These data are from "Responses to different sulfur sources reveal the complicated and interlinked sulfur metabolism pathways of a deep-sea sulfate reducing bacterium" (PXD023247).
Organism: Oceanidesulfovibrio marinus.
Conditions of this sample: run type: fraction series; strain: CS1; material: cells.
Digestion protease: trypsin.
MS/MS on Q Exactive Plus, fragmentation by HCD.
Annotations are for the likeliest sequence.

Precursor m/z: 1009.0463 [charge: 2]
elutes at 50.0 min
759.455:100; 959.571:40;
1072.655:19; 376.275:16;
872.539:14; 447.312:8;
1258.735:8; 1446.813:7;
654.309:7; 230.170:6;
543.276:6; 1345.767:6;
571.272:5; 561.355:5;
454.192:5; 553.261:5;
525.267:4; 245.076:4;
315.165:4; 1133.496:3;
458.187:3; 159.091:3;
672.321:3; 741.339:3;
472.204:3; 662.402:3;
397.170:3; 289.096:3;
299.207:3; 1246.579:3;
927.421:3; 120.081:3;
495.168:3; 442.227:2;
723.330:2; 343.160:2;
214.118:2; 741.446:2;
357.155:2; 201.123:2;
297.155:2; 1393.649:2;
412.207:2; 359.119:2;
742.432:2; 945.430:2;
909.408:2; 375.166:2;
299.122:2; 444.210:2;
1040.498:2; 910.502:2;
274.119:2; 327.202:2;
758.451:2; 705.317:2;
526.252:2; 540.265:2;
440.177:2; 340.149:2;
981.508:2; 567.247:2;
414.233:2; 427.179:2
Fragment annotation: y1+ = 376.275 | y2+ = 447.312 | y3+ = 561.355 | y4+ = 662.402 | y5+ = 759.455 | y6+ = 872.539 | y7+ = 959.571 | y8+ = 1072.655 | y9+ = 1258.735 | y10+ = 1345.767 | y11+ = 1446.813 | b2+ = 245.076 | b5+ = 472.204 | b6+ = 571.272 | b7+ = 672.321 | b9+ = 945.430 | y5-H2O+ = 741.446 | y5-NH3+ = 742.432 | b3-H2O+ = 340.149 | b4-H2O+ = 397.170 | b5-H2O+ = 454.192 | b6-H2O+ = 553.261 | b7-H2O+ = 654.309 | b8-H2O+ = 741.339 | b9-H2O+ = 927.421 | b10-H2O+ = 1040.498 | a5+ = 444.210 | a6+ = 543.276 | internal VT = 201.123 | internal GGV = 214.118 | internal SW = 274.119 | internal GGVT = 315.165 | internal IGGV = 327.202 | internal DIGG = 343.160 | internal TSW-H2O = 357.155 | internal TSW = 375.166 | W immonium = 159.091 | whole tag = 230.170
Proposed peptide: EDIGGVTSWISLPTNAK[TMT6plex]
Est. probability: 99%
Mods: a TMT 6/10/11-plex tag on K17
Chemical formula: C87[13C]4H146N21[15N]O29
Calculated monoisotopic mass: 2016.0731 Da
Matched intensity: 84%
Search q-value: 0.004
Taxon: Oceanidesulfovibrio marinus
Precursor neutral mass: 2016.078 Da
Order taken from the database: E1-D2, I3-G5